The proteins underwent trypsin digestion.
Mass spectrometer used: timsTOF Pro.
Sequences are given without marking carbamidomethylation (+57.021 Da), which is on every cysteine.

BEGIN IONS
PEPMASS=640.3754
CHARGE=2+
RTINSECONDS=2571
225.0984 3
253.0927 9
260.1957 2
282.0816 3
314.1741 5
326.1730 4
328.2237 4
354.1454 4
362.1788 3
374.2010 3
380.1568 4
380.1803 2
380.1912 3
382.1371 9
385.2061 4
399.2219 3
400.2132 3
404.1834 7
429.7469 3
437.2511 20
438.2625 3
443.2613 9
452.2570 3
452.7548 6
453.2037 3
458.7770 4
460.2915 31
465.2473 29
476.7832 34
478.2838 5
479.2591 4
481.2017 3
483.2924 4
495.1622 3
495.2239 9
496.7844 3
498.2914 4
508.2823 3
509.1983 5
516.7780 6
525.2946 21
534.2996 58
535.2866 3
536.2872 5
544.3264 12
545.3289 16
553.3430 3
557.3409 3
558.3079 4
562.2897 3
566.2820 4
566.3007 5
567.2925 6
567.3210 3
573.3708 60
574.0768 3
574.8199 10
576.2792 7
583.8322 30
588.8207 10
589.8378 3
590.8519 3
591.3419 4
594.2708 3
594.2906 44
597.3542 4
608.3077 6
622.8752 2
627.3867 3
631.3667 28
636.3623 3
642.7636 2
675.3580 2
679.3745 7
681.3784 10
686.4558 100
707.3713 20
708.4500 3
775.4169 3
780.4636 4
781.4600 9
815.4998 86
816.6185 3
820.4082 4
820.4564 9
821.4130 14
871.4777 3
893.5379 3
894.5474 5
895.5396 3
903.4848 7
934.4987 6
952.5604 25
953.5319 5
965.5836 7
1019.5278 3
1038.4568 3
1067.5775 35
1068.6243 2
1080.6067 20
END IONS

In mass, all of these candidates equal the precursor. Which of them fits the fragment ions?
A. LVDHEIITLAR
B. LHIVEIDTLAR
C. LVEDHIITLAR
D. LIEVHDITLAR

A

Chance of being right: 0.99
Peak labels: 225.0984 -> internal DH-CO | 253.0927 -> internal DH | 328.2237 -> internal IIT | 380.1912 -> internal HEI | 382.1371 -> internal DHE | 437.2511 -> a4 | 443.2613 -> y4-NH3 | 452.2570 -> b8-H2O 2+ | 460.2915 -> y4 | 465.2473 -> b4 | 476.7832 -> y8 2+ | 481.2017 -> internal VDHE | 495.2239 -> internal DHEI | 525.2946 -> y9-H2O 2+ | 534.2996 -> y9 2+ | 573.3708 -> y5 | 574.8199 -> y10-H2O 2+ | 576.2792 -> b5-H2O | 583.8322 -> y10 2+ | 594.2906 -> b5 | 631.3667 -> parent-H2O 2+ | 679.3745 -> a6 | 686.4558 -> y6 | 707.3713 -> b6 | 815.4998 -> y7 | 820.4564 -> b7 | 903.4848 -> b8-H2O | 952.5604 -> y8 | 1067.5775 -> y9
Probable co-eluting peptide: VVDALVHHFIK (2+, m/z 639.37): 260.1957 -> y2 | 314.1741 -> b3 | 385.2061 -> b4 | 498.2914 -> b5 | 544.3264 -> y4 | 871.4777 -> b8 | 893.5379 -> y7